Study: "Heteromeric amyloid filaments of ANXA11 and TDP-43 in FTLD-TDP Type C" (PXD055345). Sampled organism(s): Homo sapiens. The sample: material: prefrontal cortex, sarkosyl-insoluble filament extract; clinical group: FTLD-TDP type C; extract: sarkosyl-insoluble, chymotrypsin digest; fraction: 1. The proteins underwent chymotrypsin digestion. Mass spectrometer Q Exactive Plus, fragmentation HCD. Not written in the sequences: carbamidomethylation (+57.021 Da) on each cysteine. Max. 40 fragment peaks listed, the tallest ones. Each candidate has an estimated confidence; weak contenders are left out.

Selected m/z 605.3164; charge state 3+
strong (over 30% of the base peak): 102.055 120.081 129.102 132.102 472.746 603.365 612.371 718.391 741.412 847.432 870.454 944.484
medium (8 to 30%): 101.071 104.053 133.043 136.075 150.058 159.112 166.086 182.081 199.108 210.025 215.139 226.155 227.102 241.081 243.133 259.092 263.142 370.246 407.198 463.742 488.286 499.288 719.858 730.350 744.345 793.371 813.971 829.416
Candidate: KAAVELEEPEDARIML (0.99)
Mods: none | Chemical formula: C78H132N20O27S | Share of listed intensity explained: 68% | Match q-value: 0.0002 | Organism: Homo sapiens | Residues whose order the peaks leave open: K1-V4, A12-R13
Explained peaks: imm(E) 102.055; imm(M) 104.053; y1+ 132.102; int. EP-CO 199.108; int. EL-CO 215.139; int. EP 227.102; int. EE-H2O 241.081; int. EL 243.133; int. EE 259.092; y2+ 263.142; b4+ 370.246; y8-H2O++ 463.742; y8++ 472.746; b5+ 499.288; y5+ 603.365; b6+ 612.371; y6+ 718.391; b13++ 719.858; b7+ 741.412; y7-H2O+ 829.416; y7+ 847.432; b8+ 870.454; y8+ 944.484